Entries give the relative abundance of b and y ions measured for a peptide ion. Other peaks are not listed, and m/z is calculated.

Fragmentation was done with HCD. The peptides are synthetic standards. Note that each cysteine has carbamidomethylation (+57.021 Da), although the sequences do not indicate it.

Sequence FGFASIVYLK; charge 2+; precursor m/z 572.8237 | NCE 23
- 147.113	357 [y1]
- 205.097	708 [b2]
- 260.197	309 [y2]
- 352.166	647 [b3]
- 423.203	332 [b4]
- 423.260	282 [y3]
- 470.779	502 [y8 2+]
- 522.329	220 [y4]
- 623.319	62 [b6]
- 635.413	193 [y5]
- 722.445	999 [y6]
- 793.482	951 [y7]
- 940.550	543 [y8]
- 997.572	501 [y9]

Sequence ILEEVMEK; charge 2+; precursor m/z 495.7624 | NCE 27
- 147.113	30 [y1]
- 227.175	237 [b2]
- 276.155	43 [y2]
- 356.218	19 [b3]
- 382.678	2 [y6 2+]
- 407.196	84 [y3]
- 439.220	39 [y7 2+]
- 485.261	8 [b4]
- 506.264	75 [y4]
- 584.329	5 [b5]
- 635.307	145 [y5]
- 764.349	999 [y6]
- 877.434	461 [y7]

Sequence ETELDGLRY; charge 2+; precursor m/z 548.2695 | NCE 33
- 182.081	147 [y1]
- 231.098	112 [b2]
- 338.182	152 [y2]
- 360.140	49 [b3]
- 451.266	66 [y3]
- 508.288	924 [y4]
- 623.315	999 [y5]
- 736.399	605 [y6]
- 865.441	431 [y7]
- 966.489	39 [y8]

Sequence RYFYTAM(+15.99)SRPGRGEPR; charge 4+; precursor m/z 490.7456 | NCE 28
- 175.119	49 [y1]
- 272.172	808 [y2]
- 308.842	29 [y8 3+]
- 320.172	17 [b2]
- 337.853	55 [y9 3+]
- 366.179	20 [b5 2+]
- 384.709	42 [y7 2+]
- 458.236	36 [y4]
- 467.240	138 [b3]
- 501.582	84 [b12 3+]
- 520.589	22 [b13 3+]
- 547.604	40 [y14 3+]
- 563.604	999 [b14 3+]
- 595.955	14 [b15 3+]
- 596.782	25 [b9 2+]
- 601.958	135 [y15 3+]
- 615.312	25 [y11 2+]
- 630.303	109 [b4]
- 731.351	46 [b5]
- 802.388	30 [b6]

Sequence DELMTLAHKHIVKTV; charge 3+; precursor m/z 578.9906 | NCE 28
- 110.071	27 [imm H]
- 118.086	48 [y1]
- 219.134	90 [y2]
- 245.077	999 [b2]
- 347.229	106 [y3]
- 348.724	60 [y6 2+]
- 358.161	321 [b3]
- 412.771	25 [y7 2+]
- 446.297	50 [y4]
- 481.301	61 [y8 2+]
- 489.201	31 [b4]
- 516.819	114 [y9 2+]
- 559.381	25 [y5]
- 590.249	24 [b5]
- 623.885	652 [y11 2+]
- 689.405	909 [y12 2+]
- 694.871	19 [b12 2+]
- 696.440	67 [y6]
- 745.947	756 [y13 2+]
- 758.919	45 [b13 2+]
- 809.443	27 [b14 2+]
- 810.469	18 [y14 2+]
- 824.535	19 [y7]
- 961.594	22 [y8]

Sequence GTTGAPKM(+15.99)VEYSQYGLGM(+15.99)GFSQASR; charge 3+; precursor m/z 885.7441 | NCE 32
- 159.076	53 [b2]
- 175.119	128 [y1]
- 262.151	214 [y2]
- 317.146	18 [b4]
- 333.188	241 [y3]
- 388.183	148 [b5]
- 450.206	63 [y8 2+]
- 461.247	174 [y4]
- 478.716	64 [y9 2+]
- 494.742	114 [b10 2+]
- 535.258	73 [y10 2+]
- 548.279	518 [y5]
- 563.769	73 [y11 2+]
- 576.274	126 [b11 2+]
- 619.790	91 [b12 2+]
- 645.301	128 [y12 2+]
- 683.819	78 [b13 2+]
- 695.347	204 [y6]
- 752.369	953 [y7]
- 760.366	64 [b8]
- 765.351	131 [b14 2+]
- 793.861	48 [b15 2+]
- 850.403	51 [b16 2+]
- 859.434	117 [b9]
- 899.404	235 [y8]
- 956.425	999 [y9]
- 988.477	355 [b10]
- 1069.510	190 [y10]
- 1126.531	650 [y11]
- 1151.540	167 [b11]
- 1238.572	97 [b12]
- 1289.594	257 [y12]
- 1366.631	139 [b13]
- 1417.653	50 [y13]
- 1504.685	23 [y14]
- 1586.716	20 [b15]

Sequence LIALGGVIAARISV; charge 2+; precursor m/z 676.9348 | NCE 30
- 205.118	56 [y2]
- 227.175	522 [b2]
- 298.213	617 [b3]
- 468.318	35 [b5]
- 474.303	62 [y4]
- 545.341	119 [y5]
- 616.378	309 [y6]
- 624.408	57 [b7]
- 729.462	548 [y7]
- 737.492	33 [b8]
- 828.530	109 [y8]
- 885.552	323 [y9]
- 942.573	999 [y10]
- 1055.657	335 [y11]
- 1126.694	517 [y12]
- 1239.778	43 [y13]

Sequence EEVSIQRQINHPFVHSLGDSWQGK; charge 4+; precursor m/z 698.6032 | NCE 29
- 147.113	342 [y1]
- 204.134	405 [y2]
- 259.092	671 [b2]
- 332.193	251 [y3]
- 358.161	129 [b3]
- 518.272	151 [y4]
- 557.767	167 [y10 2+]
- 605.304	452 [y5]
- 607.302	107 [y11 2+]
- 634.659	116 [b16 3+]
- 667.844	149 [b11 2+]
- 672.353	125 [b17 3+]
- 720.331	380 [y6]
- 729.362	810 [y13 2+]
- 745.379	146 [y19 3+]
- 777.353	999 [y7]
- 783.073	160 [y20 3+]
- 789.905	123 [b13 2+]
- 797.892	123 [y14 2+]
- 812.084	776 [y21 3+]
- 820.740	150 [b21 3+]
- 839.439	598 [b14 2+]
- 845.107	546 [y22 3+]
- 882.433	152 [b23 3+]
- 890.437	517 [y8]
- 907.968	153 [b15 2+]
- 911.455	206 [y16 2+]
- 951.484	165 [b16 2+]
- 970.495	123 [b8]
- 977.469	572 [y9]
- 1114.528	229 [y10]
- 1213.596	123 [y11]
- 1334.681	111 [b11]

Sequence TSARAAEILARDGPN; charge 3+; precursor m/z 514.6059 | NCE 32
- 133.061	24 [y1]
- 189.087	48 [b2]
- 230.114	83 [y2]
- 244.135	4 [b5 2+]
- 279.653	23 [b6 2+]
- 287.135	23 [y3]
- 315.154	5 [y6 2+]
- 344.175	113 [b7 2+]
- 371.696	72 [y7 2+]
- 400.717	28 [b8 2+]
- 402.162	13 [y4]
- 416.225	20 [b4]
- 428.238	12 [y8 2+]
- 457.259	20 [b9 2+]
- 487.262	15 [b5]
- 558.263	133 [y5]
- 570.828	56 [b11 2+]
- 628.341	90 [b12 2+]
- 629.300	798 [y6]
- 641.847	8 [y12 2+]
- 656.852	354 [b13 2+]
- 677.365	142 [y13 2+]
- 687.342	999 [b7]
- 720.881	101 [y14 2+]
- 742.384	471 [y7]
- 800.426	424 [b8]
- 855.468	58 [y8]
- 913.510	23 [b9]
- 984.511	10 [y9]

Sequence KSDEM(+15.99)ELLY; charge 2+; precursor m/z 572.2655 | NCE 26
- 182.081	999 [y1]
- 216.134	3 [b2]
- 295.165	326 [y2]
- 304.123	11 [b5 2+]
- 331.161	11 [b3]
- 368.645	178 [b6 2+]
- 408.249	6 [y3]
- 425.187	151 [b7 2+]
- 460.204	14 [b4]
- 481.729	27 [b8 2+]
- 607.239	32 [b5]
- 684.327	5 [y5]
- 736.282	496 [b6]
- 813.370	6 [y6]
- 849.366	949 [b7]
- 962.450	905 [b8]

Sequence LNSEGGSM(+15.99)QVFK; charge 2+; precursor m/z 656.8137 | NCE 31
- 147.113	275 [y1]
- 228.134	564 [b2]
- 294.181	284 [y2]
- 315.166	206 [b3]
- 812.397	334 [y7]
- 869.419	999 [y8]
- 998.461	329 [y9]
- 1085.493	578 [y10]
- 1199.536	123 [y11]

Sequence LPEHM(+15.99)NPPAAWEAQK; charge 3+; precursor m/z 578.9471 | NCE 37
- 147.113	391 [y1]
- 211.144	56 [b2]
- 275.171	205 [y2]
- 346.208	492 [y3]
- 369.666	376 [b6 2+]
- 418.192	122 [b7 2+]
- 450.732	206 [y8 2+]
- 475.251	428 [y4]
- 477.246	163 [b4]
- 499.259	395 [y9 2+]
- 624.281	163 [b5]
- 661.330	536 [y5]
- 732.367	566 [y6]
- 738.324	999 [b6]
- 803.405	563 [y7]
- 900.457	860 [y8]
- 997.510	467 [y9]
- 1074.504	58 [b10]
- 1111.553	54 [y10]

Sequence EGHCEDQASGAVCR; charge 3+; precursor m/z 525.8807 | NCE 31
- 175.119	105 [y1]
- 217.613	17 [y3 2+]
- 253.131	19 [y4 2+]
- 281.642	17 [y5 2+]
- 324.130	54 [b3]
- 325.158	90 [y6 2+]
- 335.150	164 [y2]
- 364.619	60 [b6 2+]
- 428.648	165 [b7 2+]
- 434.218	399 [y3]
- 464.167	88 [b8 2+]
- 484.161	57 [b4]
- 505.255	316 [y4]
- 562.277	872 [y5]
- 613.203	60 [b5]
- 649.309	999 [y6]
- 720.346	283 [y7]
- 728.230	166 [b6]
- 856.289	221 [b7]
- 927.326	111 [b8]